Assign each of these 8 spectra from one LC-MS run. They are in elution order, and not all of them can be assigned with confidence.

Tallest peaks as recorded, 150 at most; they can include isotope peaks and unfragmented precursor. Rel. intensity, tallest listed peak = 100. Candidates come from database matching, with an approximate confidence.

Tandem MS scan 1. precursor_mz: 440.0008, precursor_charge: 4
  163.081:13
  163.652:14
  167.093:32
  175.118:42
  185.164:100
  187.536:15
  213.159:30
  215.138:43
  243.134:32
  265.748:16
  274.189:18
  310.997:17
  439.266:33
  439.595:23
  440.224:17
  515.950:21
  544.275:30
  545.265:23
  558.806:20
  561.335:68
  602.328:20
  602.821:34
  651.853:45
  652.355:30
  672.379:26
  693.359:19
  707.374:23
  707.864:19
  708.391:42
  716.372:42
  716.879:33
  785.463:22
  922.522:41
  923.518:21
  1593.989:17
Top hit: LVLEVSH[Carbamidomethyl]HLGQNVVR
Certainty: possible, 60%
Runners-up: LVLEVSHH[Carbamidomethyl]LGQNVVR [unlikely, 10%]
Peak labels, taking the likeliest candidate: y1 = 175.12; a2 = 185.16; b2 = 213.16; internal-LE-CO = 215.14; internal-LE = 243.13; y2 = 274.19; y9++ = 558.81; y10++ = 602.33; y11++ = 651.85; y11++ 13C = 652.36; y6 = 672.38; y12-H2O++ = 707.37; y12-NH3++ = 707.86; y12++ = 716.37; y12++ 13C = 716.88; y7 = 785.46; y8 = 922.52; y8 13C = 923.52

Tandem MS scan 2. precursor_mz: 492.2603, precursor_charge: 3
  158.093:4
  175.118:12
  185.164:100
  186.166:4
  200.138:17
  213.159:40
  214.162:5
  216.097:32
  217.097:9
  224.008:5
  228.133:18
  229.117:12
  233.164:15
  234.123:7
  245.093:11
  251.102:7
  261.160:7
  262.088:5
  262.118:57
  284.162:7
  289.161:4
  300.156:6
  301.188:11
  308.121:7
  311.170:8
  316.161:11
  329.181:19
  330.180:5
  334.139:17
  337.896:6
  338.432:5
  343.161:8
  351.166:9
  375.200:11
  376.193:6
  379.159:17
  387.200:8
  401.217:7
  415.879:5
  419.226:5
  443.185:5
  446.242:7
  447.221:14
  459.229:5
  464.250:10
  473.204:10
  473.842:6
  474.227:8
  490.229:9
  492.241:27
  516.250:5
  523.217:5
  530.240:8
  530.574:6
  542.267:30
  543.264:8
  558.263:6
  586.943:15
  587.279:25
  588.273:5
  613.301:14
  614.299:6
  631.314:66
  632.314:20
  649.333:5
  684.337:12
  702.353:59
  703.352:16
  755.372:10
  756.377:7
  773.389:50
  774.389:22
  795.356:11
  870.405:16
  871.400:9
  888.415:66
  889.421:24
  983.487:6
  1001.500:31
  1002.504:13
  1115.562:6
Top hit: VLFNLDAAATT[Dehydrated]SNR
Certainty: likely, 70%
Runners-up: VLFNLDAAAT[Dehydrated]TSNR [unlikely, 15%]
Peak labels, taking the likeliest candidate: y1-NH3 = 158.09; y1 = 175.12; a2 = 185.16; a2 13C = 186.17; internal-NL-CO = 200.14; b2 = 213.16; b2 13C = 214.16; internal-NL = 228.13; internal-LD = 229.12; internal-LF-CO = 233.16; internal-FN-CO = 234.12; internal-LF = 261.16; internal-FN = 262.12; y2 = 289.16; internal-LDA = 300.16; y6++ = 316.16; internal-NLD = 343.16; internal-LFN = 375.20; y3 = 376.19; y8++ = 387.20; y4 = 459.23; internal-FNLD = 490.23; y5-H2O = 542.27; y6-H2O = 613.30; y6-H2O 13C = 614.30; y6 = 631.31; y6 13C = 632.31; y7-H2O = 684.34; y7 = 702.35; y7 13C = 703.35; y8-H2O = 755.37; y8-H2O 13C = 756.38; y8 = 773.39; y8 13C = 774.39; y9-H2O = 870.41; y9 = 888.42; y9 13C = 889.42; y10-H2O = 983.49; y10 = 1001.50; y10 13C = 1002.50

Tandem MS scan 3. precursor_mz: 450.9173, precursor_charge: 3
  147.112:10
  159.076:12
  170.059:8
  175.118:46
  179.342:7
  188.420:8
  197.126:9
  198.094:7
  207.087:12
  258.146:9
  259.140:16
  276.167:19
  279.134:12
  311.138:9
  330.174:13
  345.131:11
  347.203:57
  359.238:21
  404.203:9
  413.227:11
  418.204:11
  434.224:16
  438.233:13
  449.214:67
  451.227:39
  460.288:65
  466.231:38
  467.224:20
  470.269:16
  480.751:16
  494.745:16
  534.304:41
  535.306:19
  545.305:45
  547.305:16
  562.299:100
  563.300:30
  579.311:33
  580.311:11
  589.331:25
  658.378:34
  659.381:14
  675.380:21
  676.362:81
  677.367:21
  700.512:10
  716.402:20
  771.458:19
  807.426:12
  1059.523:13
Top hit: HS[Dehydrated]LEILSELATR
Certainty: likely, 65%
Runners-up: HSLE[Dehydrated]ILSELATR [unlikely, 20%]
Peak labels, taking the likeliest candidate: y1 = 175.12; b2 = 207.09; y2-NH3 = 259.14; y2 = 276.17; y3-NH3 = 330.17; y3 = 347.20; b4 = 449.21; y4 = 460.29; a5 = 534.30; a5 13C = 535.31; b5 = 562.30; b5 13C = 563.30; y5 = 589.33; b6 = 675.38; y6 = 676.36; y6 13C = 677.37

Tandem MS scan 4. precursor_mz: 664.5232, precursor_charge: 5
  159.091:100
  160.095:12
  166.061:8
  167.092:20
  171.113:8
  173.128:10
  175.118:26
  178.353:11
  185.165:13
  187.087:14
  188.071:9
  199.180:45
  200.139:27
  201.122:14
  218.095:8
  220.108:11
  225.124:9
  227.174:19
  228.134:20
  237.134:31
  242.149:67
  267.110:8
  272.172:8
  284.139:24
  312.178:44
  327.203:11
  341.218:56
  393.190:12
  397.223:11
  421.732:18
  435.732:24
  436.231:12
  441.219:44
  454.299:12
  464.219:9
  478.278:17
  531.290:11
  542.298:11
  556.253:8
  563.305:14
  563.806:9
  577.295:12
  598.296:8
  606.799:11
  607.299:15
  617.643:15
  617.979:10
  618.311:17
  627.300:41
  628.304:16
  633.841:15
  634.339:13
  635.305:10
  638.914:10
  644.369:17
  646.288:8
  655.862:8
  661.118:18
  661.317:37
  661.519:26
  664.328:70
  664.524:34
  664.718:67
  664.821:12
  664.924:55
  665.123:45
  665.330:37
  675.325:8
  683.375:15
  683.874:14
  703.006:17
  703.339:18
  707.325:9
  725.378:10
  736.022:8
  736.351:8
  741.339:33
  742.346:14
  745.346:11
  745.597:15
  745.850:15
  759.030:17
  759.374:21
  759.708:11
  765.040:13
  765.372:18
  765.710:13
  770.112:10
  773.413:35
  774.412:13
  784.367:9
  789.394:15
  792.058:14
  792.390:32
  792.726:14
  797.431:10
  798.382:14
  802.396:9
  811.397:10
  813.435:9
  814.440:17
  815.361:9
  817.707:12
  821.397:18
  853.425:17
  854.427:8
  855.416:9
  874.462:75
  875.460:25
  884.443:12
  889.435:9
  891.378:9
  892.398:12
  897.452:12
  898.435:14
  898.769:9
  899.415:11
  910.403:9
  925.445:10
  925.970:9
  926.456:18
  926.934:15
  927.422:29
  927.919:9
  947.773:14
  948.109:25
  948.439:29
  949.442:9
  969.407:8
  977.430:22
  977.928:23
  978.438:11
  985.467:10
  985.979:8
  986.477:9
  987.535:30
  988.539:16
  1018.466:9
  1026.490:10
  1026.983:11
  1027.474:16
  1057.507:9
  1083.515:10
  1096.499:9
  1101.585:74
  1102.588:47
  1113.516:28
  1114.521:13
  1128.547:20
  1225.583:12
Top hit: IQVHPTH[Carbamidomethyl]PWLVTADDSDHVSVWNWEHR
Certainty: likely, 65%
Peak labels: imm(W) = 159.09; imm(W) 13C = 160.10; y1 = 175.12; b2-NH3 = 225.12; b2 = 242.15; y2 = 312.18; b3 = 341.22; internal-PTH[Carbamidomethyl] = 393.19; internal-PWL = 397.22; b7++ = 435.73; b7++ 13C = 436.23; y3 = 441.22; y6++ = 464.22; b4 = 478.28; y13+++ = 556.25; b9++ = 577.30; y9++ = 606.80; y9++ 13C = 607.30; y4 = 627.30; y4 13C = 628.30; b10++ = 633.84; b10++ 13C = 634.34; precursor-NH3^5 = 661.12; precursor-NH3^5 13C = 661.32; precursor-NH3^5 13C2 = 661.52; precursor^5 = 664.52; y10++ = 675.33; b11++ = 683.38; b11++ 13C = 683.87; b18+++ = 703.01; b18+++ 13C = 703.34; b12-NH3++ = 725.38; b19+++ = 736.02; b19+++ 13C = 736.35; y5 = 741.34; y5 13C = 742.35; b20+++ = 765.04; b20+++ 13C = 765.37; b20+++ 13C2 = 765.71; b7-NH3 = 853.43; b7-NH3 13C = 854.43; b15++ = 884.44; y14++ = 891.38; y6-NH3 = 910.40; y6 = 927.42; y23+++ = 947.77; y23+++ 13C = 948.11; y23+++ 13C2 = 948.44; y16++ = 977.43; y16++ 13C = 977.93; y16++ 13C2 = 978.44; b17++ = 985.47; y7 = 1026.49; y8-NH3 = 1096.50; y8 = 1113.52; y8 13C = 1114.52

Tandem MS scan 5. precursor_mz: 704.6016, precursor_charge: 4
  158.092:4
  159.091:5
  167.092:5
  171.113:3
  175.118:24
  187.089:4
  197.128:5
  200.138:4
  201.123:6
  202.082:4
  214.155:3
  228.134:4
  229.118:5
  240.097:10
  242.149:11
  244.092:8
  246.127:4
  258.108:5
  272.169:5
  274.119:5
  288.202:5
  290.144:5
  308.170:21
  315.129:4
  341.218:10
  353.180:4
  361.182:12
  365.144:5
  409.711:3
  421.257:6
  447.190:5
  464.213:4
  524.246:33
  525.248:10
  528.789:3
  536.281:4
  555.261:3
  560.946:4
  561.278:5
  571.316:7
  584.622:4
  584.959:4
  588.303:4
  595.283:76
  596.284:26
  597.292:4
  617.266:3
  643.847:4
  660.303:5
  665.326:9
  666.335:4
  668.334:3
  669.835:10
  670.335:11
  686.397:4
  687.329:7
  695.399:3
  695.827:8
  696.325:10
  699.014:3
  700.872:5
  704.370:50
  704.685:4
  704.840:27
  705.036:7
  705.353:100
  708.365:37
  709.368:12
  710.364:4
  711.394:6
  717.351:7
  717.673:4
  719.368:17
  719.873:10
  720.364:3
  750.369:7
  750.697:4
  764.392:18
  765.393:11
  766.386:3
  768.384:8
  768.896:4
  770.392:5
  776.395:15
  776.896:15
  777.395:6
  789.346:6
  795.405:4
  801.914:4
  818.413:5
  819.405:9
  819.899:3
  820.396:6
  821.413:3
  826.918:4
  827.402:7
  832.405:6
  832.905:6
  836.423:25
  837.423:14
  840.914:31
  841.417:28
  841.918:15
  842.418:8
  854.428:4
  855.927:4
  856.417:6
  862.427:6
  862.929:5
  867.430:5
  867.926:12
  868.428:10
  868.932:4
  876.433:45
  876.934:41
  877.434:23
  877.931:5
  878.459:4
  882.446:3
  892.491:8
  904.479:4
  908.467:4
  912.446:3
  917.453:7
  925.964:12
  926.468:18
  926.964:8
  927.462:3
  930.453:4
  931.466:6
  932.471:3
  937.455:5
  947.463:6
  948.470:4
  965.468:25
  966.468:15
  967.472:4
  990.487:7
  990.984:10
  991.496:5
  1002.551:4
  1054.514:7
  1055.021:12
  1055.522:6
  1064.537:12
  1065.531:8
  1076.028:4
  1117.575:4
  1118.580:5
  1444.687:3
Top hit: LH[Carbamidomethyl]LDEVKPEGYVNEAVEQIAYADR
Certainty: possible, 40%
Runners-up: [Carbamidomethyl]-LHLDEVKPEGYVNEAVEQIAYADR [unlikely, 30%]
Peak labels, taking the likeliest candidate: y1-NH3 = 158.09; internal-AV = 171.11; y1 = 175.12; internal-LD-CO = 201.12; internal-QI-CO = 214.16; internal-LD = 229.12; internal-EQ-H2O = 240.10; internal-QI = 242.15; internal-NE = 244.09; internal-EQ = 258.11; y2 = 290.14; b2 = 308.17; internal-NEA = 315.13; y3 = 361.18; y7-H2O++ = 409.71; b3 = 421.26; internal-PEGY = 447.19; y4 = 524.25; y4 13C = 525.25; b4 = 536.28; b14+++ = 560.95; b14+++ 13C = 561.28; b15+++ = 584.62; b15+++ 13C = 584.96; b10++ = 588.30; y5 = 595.28; y5 13C = 596.28; y5 13C2 = 597.29; b5 = 665.33; b11++ = 669.84; b11++ 13C = 670.34; y6 = 708.37; y6 13C = 709.37; b12++ = 719.37; b12++ 13C = 719.87; b6 = 764.39; b6 13C = 765.39; b13++ = 776.40; b13++ 13C = 776.90; b13++ 13C2 = 777.40; y7-H2O = 818.41; y7-NH3 = 819.41; b14-NH3++ = 832.41; b14-NH3++ 13C = 832.91; y7 = 836.42; y7 13C = 837.42; b14++ = 840.91; b14++ 13C = 841.42; b14++ 13C2 = 841.92; b14++ 13C3 = 842.42; b15-H2O++ = 867.43; b15-NH3++ = 867.93; b15-NH3++ 13C = 868.43; b15-NH3++ 13C2 = 868.93; b15++ = 876.43; b15++ 13C = 876.93; b15++ 13C2 = 877.43; b15++ 13C3 = 877.93; b7 = 892.49; b16-NH3++ = 917.45; b16++ = 925.96; b16++ 13C = 926.47; b16++ 13C2 = 926.96; b16++ 13C3 = 927.46; y8-H2O = 947.46; y8-H2O 13C = 948.47; y8 = 965.47; y8 13C = 966.47; y8 13C2 = 967.47; b17++ = 990.49; b17++ 13C = 990.98; b18++ = 1054.51; b18++ 13C = 1055.02; b18++ 13C2 = 1055.52; y9 = 1064.54; y9 13C = 1065.53; y10-H2O = 1117.58; b9 = 1118.58

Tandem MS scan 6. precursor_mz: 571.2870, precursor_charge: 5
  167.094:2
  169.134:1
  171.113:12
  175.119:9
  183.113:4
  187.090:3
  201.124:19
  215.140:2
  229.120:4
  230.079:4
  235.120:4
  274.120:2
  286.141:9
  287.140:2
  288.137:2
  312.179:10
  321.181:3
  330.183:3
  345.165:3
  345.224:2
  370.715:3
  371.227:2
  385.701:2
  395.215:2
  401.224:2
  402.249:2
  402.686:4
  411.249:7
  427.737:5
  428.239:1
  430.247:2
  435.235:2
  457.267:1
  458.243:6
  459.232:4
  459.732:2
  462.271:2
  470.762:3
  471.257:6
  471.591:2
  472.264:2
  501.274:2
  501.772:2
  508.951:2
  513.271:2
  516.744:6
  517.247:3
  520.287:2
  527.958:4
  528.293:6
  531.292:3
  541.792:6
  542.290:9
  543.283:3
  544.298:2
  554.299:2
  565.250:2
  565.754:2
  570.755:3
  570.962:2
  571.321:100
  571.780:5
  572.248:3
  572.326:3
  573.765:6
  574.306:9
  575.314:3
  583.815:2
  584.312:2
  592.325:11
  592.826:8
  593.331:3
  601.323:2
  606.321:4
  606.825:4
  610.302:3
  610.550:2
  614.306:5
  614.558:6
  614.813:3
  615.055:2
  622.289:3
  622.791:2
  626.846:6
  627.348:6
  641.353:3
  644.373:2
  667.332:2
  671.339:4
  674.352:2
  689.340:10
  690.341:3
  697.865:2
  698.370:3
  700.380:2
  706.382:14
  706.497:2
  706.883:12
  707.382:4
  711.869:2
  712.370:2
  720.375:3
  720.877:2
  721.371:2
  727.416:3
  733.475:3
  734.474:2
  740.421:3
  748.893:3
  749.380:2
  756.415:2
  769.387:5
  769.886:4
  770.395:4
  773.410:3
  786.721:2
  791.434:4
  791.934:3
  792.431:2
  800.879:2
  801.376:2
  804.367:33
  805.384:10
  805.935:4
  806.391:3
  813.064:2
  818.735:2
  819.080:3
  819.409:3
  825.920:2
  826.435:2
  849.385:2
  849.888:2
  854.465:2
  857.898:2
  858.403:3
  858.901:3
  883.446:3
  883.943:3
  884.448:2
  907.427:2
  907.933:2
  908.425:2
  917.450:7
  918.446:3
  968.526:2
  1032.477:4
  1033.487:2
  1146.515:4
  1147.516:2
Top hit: GLDIPHVAHVVNFD[Dehydrated]LPNDIDDYVHR
Certainty: probable, 90%
Peak labels: b2 = 171.11; y1 = 175.12; b3 = 286.14; y2 = 312.18; y6++ = 402.69; y3 = 411.25; y7++ = 459.23; y7++ 13C = 459.73; y8++ = 516.74; y8++ 13C = 517.25; b10++ = 520.29; y9-NH3++ = 565.25; y9-NH3++ 13C = 565.75; y9++ = 573.77; y4 = 574.31; y4 13C = 575.31; y10++ = 622.29; y10++ 13C = 622.79; b12++ = 626.85; b12++ 13C = 627.35; internal-PHVAHV = 641.35; y5 = 689.34; y5 13C = 690.34; b13++ = 700.38; b14++ = 748.89; y13++ = 800.88; y13++ 13C = 801.38; y6 = 804.37; y21+++ = 818.74; y14-NH3++ = 849.39; y14-NH3++ 13C = 849.89; y14++ = 857.90; y14++ 13C = 858.40; y14++ 13C2 = 858.90; y15++ = 907.43; y15++ 13C = 907.93; y7 = 917.45; y7 13C = 918.45; y8 = 1032.48; y8 13C = 1033.49; y9 = 1146.52; y9 13C = 1147.52

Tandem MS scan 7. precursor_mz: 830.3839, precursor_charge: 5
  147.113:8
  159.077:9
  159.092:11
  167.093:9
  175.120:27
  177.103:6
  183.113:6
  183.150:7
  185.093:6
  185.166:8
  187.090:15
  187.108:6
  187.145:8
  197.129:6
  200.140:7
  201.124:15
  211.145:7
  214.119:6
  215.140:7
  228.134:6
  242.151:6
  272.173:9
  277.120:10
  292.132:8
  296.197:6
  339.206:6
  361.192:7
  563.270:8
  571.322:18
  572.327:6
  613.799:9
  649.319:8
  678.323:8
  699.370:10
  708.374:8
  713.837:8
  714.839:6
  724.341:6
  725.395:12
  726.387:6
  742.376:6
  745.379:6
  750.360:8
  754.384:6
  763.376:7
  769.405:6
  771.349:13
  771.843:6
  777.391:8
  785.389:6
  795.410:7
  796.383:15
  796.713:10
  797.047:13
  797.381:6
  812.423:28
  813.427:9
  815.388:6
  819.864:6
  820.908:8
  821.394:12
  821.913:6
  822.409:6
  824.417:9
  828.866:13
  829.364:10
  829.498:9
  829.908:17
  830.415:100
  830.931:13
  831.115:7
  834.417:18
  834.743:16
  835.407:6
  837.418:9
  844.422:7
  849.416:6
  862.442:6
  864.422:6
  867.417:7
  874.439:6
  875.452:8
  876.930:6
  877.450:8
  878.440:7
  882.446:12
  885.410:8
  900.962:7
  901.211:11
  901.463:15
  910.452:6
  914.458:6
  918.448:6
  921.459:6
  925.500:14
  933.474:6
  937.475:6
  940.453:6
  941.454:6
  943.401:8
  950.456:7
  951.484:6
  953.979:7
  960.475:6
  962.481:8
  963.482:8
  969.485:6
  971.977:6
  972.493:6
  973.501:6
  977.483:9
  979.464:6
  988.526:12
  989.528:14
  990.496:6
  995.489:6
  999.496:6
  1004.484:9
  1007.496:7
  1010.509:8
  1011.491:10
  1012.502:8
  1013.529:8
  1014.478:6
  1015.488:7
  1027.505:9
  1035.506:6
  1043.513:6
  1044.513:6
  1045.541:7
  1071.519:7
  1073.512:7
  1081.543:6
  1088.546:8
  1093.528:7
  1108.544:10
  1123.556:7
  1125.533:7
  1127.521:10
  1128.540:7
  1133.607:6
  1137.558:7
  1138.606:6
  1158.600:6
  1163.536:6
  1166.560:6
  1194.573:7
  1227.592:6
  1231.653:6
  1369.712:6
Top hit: AAAFAM[Oxidation]GLQDIDESVHVNAFSDALDDAETNESSHPEGIR as its M+2 isotope
Certainty: likely, 80%
Runners-up: AAAFAM[Oxidation]GLQDIDESVHVN[Deamidated]AFSDALDDAETNESSHPEGIR as its M+1 isotope [unlikely, 5%]
Peak labels, taking the likeliest candidate: y1 = 175.12; b3 = 214.12; b4 = 361.19; y10++ = 563.27; y5 = 571.32; y5 13C = 572.33; y11++ = 613.80; y12++ = 678.32; y6 = 708.37; y13++ = 713.84; y14++ = 771.35; y7 = 795.41; b9-CH4SO = 813.43; y15-H2O++ = 819.86; y8 = 882.45; y16++ = 885.41; y9 = 1011.49; y9 13C = 1012.50; y10 = 1125.53

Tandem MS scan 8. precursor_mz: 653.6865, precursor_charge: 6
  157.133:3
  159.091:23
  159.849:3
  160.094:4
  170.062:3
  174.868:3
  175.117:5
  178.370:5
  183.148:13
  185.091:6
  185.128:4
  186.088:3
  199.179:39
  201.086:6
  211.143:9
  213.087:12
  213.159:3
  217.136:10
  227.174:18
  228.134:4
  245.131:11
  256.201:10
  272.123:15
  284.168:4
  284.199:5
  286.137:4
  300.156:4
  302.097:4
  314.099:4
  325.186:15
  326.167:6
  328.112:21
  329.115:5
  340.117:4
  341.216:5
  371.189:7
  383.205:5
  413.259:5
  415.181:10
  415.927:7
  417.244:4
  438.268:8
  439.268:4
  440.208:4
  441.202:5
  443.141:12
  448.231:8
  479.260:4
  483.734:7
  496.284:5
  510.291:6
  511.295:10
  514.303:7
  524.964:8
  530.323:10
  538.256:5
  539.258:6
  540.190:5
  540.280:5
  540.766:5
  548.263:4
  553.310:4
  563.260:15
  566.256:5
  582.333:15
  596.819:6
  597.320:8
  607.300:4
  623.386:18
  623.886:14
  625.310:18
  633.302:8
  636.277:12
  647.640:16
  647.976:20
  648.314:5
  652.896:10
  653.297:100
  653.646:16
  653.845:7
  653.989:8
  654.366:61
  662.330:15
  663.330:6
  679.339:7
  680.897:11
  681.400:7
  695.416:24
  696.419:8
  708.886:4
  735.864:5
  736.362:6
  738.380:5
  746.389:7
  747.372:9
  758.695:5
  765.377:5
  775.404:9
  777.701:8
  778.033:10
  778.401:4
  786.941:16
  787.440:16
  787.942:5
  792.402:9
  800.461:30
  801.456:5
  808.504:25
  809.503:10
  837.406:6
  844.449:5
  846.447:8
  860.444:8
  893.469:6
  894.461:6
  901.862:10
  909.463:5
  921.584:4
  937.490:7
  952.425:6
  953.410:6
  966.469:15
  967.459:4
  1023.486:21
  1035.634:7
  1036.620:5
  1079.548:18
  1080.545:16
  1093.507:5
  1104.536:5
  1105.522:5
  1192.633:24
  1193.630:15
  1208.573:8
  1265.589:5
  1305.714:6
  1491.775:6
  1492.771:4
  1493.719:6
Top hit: LIWTIAEHIDLEGLDPLLADDPDDPLNIIIANIHK as its M+1 isotope
Certainty: confident, 98%
Peak labels: imm(W) = 159.09; imm(W) 13C = 160.09; a2 = 199.18; b2 = 227.17; y2 = 284.17; internal-GLD = 286.14; internal-LEG = 300.16; internal-ADD = 302.10; internal-PLN = 325.19; internal-LDP = 326.17; internal-DDP = 328.11; internal-DDP 13C = 329.12; internal-LNI = 341.22; b3 = 413.26; internal-DLEG = 415.18; y11+++ = 415.93; internal-PLNI = 438.27; internal-PLNI 13C = 439.27; internal-DDPD = 443.14; internal-HIDL = 479.26; b4-H2O = 496.28; internal-PLLAD = 510.29; y4 = 511.30; b4 = 514.30; y14+++ = 524.96; y5 = 582.33; b10++ = 596.82; b10++ 13C = 597.32; y11++ = 623.39; y11++ 13C = 623.89; y12++ = 680.90; y12++ 13C = 681.40; y6 = 695.42; y6 13C = 696.42; b12-H2O++ = 708.89; b13++ = 746.39; y14++ = 786.94; y14++ 13C = 787.44; y14++ 13C2 = 787.94; y7 = 808.50; y7 13C = 809.50; y15++ = 844.45; b15++ = 860.44; y8 = 921.58; y17++ = 937.49; y9 = 1035.63; b10 = 1192.63; b10 13C = 1193.63; b11 = 1305.71; b13 = 1491.78; b13 13C = 1492.77

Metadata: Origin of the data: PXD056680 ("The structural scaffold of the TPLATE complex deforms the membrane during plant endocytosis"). Source organism: Arabidopsis thaliana. Protein digestion was performed with trypsin.